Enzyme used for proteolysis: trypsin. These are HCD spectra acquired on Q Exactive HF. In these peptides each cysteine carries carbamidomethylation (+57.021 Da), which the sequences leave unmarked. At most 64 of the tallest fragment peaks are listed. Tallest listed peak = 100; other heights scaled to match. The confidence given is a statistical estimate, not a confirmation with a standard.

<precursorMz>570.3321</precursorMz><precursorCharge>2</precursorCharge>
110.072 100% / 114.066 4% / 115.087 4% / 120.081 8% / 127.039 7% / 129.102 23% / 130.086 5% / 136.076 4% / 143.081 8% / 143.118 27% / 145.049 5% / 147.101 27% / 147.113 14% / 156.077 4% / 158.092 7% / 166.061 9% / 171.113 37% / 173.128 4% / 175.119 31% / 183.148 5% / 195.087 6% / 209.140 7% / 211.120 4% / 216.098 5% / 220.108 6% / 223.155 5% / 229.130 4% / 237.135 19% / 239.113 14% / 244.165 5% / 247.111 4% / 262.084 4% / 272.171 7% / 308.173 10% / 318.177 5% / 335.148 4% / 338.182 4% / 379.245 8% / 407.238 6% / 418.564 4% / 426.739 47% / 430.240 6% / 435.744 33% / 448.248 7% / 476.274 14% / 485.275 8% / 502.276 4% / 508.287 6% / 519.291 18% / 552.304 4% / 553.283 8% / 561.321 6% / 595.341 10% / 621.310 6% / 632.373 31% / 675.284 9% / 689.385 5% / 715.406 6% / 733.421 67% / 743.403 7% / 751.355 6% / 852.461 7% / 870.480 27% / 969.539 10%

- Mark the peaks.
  [(110.07, "Imm-H"), (143.12, "a2"), (158.09, "y1-NH3"), (171.11, "b2"), (175.12, "y1"), (209.14, "internal VH-CO"), (211.12, "internal HT-CO"), (229.13, "y2-NH3"), (237.14, "internal VH"), (239.11, "internal HT"), (308.17, "y6-NH3(2+)"), (338.18, "internal VHT"), (379.25, "a4"), (407.24, "b4"), (426.74, "y8-H2O(2+)"), (430.24, "y4-H2O"), (435.74, "y8(2+)"), (448.25, "y4"), (476.27, "y9-H2O(2+)"), (485.28, "y9(2+)"), (508.29, "b5"), (519.29, "y5"), (561.32, "parent-H2O(2+)"), (632.37, "y6"), (715.41, "y7-H2O"), (733.42, "y7"), (852.46, "y8-H2O"), (870.48, "y8"), (969.54, "y9")]

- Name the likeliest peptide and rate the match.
  AVVHTLATTAR [99%]